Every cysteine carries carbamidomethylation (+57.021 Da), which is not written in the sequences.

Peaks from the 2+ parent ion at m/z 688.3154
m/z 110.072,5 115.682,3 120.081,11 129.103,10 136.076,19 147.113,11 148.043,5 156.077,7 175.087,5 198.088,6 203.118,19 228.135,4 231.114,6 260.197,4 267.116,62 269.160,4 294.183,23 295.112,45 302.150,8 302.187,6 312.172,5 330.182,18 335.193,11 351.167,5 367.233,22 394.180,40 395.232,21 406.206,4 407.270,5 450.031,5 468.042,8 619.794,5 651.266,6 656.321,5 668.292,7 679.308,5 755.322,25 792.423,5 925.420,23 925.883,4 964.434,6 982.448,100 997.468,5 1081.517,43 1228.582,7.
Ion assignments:
y_1 +K 147.11
y_3 +TS 335.19
y_5 +W[Dioxidation]D 668.29
y_6 +S 755.32
y_8 +GL 925.42
y_9 +G 982.45
y_10 +V 1081.52
y_11 +F 1228.58
b_2 +M[Oxidation]F 295.11
b_3 +V 394.18
y_1-H2O 129.10
y_5-NH3 651.27
y_9-H2O 964.43
b_2-CH4SO 231.11
b_3-CH4SO 330.18
a_2 267.12
prec-H2O^2+ 679.31
GGL internal 228.14
Imm-F 120.08
Match: M[Oxidation]FVGGLSW[Dioxidation]DTSK, 85%
Mods: oxidation on M1 and dioxidation on W8; Theoretical neutral mass: 1374.6126 Da; Mass error: +2.7 ppm; Explained intensity: 67%; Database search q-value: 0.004; Source protein: Heterogeneous nuclear ribonucleoprotein A/B (HNRNPAB, Q99729); Taxon: Homo sapiens; Neutral mass: 1374.616 Da; Stretches of unproven order: G5-L6, W8-D9, T10-S11

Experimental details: Organism: Homo sapiens. The protease used was trypsin. Instrument = LTQ Orbitrap; fragmentation = HCD.